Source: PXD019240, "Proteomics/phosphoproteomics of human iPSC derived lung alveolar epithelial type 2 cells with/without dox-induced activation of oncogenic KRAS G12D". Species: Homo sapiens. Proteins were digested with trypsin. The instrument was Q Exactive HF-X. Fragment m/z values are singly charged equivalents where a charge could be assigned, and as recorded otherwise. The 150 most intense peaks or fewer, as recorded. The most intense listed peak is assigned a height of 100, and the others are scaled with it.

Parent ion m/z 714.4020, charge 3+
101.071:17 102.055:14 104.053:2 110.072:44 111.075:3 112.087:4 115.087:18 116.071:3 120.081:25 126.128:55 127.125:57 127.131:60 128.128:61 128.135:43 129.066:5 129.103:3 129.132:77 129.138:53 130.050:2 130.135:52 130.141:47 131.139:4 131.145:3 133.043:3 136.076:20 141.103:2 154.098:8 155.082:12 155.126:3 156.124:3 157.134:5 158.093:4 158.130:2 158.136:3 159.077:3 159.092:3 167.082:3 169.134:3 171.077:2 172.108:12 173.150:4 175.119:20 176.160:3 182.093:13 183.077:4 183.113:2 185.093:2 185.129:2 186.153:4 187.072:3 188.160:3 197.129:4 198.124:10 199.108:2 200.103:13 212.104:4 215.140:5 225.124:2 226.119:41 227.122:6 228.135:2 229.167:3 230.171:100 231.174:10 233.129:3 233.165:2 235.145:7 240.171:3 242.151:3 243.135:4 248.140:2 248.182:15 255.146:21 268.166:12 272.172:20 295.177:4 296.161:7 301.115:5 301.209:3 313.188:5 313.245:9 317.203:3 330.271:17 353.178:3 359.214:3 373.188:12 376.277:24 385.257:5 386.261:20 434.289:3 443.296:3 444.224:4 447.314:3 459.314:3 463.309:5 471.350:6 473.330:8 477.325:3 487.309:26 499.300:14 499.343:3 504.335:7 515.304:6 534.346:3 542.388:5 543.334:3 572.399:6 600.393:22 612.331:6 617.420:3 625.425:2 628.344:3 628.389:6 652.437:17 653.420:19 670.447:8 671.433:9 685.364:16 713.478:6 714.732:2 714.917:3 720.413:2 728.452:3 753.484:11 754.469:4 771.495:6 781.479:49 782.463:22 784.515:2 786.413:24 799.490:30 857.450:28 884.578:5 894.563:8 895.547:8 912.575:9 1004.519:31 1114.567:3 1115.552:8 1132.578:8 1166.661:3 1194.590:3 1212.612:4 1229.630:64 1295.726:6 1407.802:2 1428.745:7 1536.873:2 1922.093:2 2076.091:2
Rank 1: QAIK(+229.16)ELPQFATGENLPR
How sure: confident
PTMs: a TMT 6/10/11-plex tag on K4
Monoisotopic mass: 2140.1843 Da
Precursor error: -0.1 ppm
Intensity explained: 76%
Cleavages seen: 15 of 16
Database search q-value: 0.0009
Species: Homo sapiens
Measured neutral mass: 2140.184 Da
Assigned peaks:
mz,ion
101.071,a1
102.055,immonium E
112.087,immonium R-17
120.081,immonium F
126.128,tag reporter
127.125,tag reporter
127.131,tag reporter
128.128,tag reporter
128.135,tag reporter
129.132,tag reporter
129.138,tag reporter
130.135,tag reporter
130.141,tag reporter
131.139,tag reporter
131.145,tag reporter
157.134,int AI-28
158.093,y1-17
159.077,int TG
172.108,a2
175.119,y1
182.093,b2-18
183.077,b2-17
185.129,int AI
187.072,int GE
198.124,int PQ-28
200.103,b2
215.140,int EL-28
225.124,int EL-18
226.119,int PQ
227.122,int PQ M+1
228.135,int NL
230.171,tag ion
231.174,tag ion M+1
243.135,int EL
255.146,y2-17
272.172,y2
295.177,b3-18
296.161,b3-17
301.115,int GEN
313.188,b3
373.188,int PQF
385.257,y3
444.224,int PQFA
459.314,int K(+229.16)E-28
471.350,int IK(+229.16)
487.309,int K(+229.16)E
499.300,y4
542.388,int AIK(+229.16)
600.393,int IK(+229.16)E
628.344,y5
652.437,b4-18
653.420,b4-17
670.447,b4
671.433,int AIK(+229.16)E
685.364,y6
713.478,int IK(+229.16)EL
720.413,b11-17^2
771.495,a5
781.479,b5-18
782.463,b5-17
786.413,y7
799.490,b5
857.450,y8
884.578,a6
894.563,b6-18
895.547,b6-17
912.575,b6
1004.519,y9
1114.567,y10-18
1115.552,y10-17
1132.578,y10
1212.612,y11-17
1229.630,y11